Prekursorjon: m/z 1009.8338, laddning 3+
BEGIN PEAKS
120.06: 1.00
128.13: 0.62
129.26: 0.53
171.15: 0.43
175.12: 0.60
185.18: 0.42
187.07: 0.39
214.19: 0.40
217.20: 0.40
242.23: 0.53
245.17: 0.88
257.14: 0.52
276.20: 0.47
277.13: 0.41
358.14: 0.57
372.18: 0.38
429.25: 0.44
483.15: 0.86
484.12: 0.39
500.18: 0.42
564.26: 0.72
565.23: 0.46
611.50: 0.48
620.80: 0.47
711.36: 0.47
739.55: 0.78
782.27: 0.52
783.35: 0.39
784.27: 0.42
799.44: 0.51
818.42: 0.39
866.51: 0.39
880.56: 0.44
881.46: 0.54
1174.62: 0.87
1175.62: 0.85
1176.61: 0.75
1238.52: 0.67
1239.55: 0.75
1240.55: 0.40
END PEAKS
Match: QIEELGEFQFANAALQPFLVAM[Oxidation]PEYR
Probability correct: 90%
Formula: C139H207N33O41S
Calculated monoisotopic mass: 3026.4848 Da
Share of listed intensity explained: 33%
Backbone bonds with an ion: 10 of 25
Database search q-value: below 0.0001
Protein match: Uncharacterized protein (SPN3US_0024, G5DEB7)
Measured neutral mass: 3026.480 Da
Identified fragments:
175.12  y1 +R
564.26  y4 +PEY
711.36  y5 +M[Oxidation]
782.27  y6 +A
881.46  y7 +V
1238.52  y10 +PFL
242.23  b2 +QI
500.18  b4 +EE
799.44  b7 +LGE
739.55  b13^2+
214.19  a2
120.06  F immonium

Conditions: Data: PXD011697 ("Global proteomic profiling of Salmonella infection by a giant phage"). The sample was obtained from Salmonella phage SPN3US. Conditions of this sample: material: cells; medium: M9CA medium with glucose. The sample was digested using trypsin. Analysis was carried out on Orbitrap Fusion Lumos. Low-resolution MS/MS; allow 0.5 m/z on fragment masses.